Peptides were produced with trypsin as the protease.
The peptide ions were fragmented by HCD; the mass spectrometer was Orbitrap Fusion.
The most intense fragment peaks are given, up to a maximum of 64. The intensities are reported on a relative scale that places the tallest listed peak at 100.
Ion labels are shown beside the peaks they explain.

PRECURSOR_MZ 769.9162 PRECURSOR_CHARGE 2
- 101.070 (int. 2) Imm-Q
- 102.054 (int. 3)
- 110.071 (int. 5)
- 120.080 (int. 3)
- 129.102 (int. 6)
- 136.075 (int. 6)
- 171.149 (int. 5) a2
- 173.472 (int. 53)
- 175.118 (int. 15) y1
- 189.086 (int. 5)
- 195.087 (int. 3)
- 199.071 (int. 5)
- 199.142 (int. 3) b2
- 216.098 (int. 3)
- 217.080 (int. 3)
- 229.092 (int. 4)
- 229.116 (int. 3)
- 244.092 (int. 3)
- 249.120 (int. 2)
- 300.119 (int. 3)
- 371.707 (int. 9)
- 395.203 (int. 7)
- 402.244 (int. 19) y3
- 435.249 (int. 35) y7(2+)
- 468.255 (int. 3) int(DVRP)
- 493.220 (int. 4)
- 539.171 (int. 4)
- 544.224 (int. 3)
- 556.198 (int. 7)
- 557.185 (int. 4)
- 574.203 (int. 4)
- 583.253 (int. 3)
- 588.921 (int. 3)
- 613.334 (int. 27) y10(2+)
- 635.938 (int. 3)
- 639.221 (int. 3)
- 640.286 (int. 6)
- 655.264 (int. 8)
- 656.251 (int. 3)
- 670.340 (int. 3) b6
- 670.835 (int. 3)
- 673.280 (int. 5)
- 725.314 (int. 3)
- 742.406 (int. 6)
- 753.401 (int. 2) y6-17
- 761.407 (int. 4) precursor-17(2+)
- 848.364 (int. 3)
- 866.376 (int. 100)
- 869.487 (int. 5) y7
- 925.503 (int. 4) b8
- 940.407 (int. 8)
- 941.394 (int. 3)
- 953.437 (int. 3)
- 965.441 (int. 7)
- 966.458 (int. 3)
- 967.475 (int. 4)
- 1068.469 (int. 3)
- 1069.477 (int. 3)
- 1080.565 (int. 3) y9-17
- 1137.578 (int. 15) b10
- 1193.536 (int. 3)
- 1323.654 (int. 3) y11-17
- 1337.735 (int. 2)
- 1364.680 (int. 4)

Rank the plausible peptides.
VVDQLDVRPDQVR (prob. 95%)

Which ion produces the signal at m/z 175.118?
m/z 175.118 is labelled y1, which refers to the last residue (R), charge 1+.

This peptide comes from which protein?
Collagen alpha-3(VI) chain-like protein (ROHU_018803, A0A498NB91), residues 3369 to 3381 (not unique: other genes encoding it, 1).

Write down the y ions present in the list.
y1, y3, y7 and y10.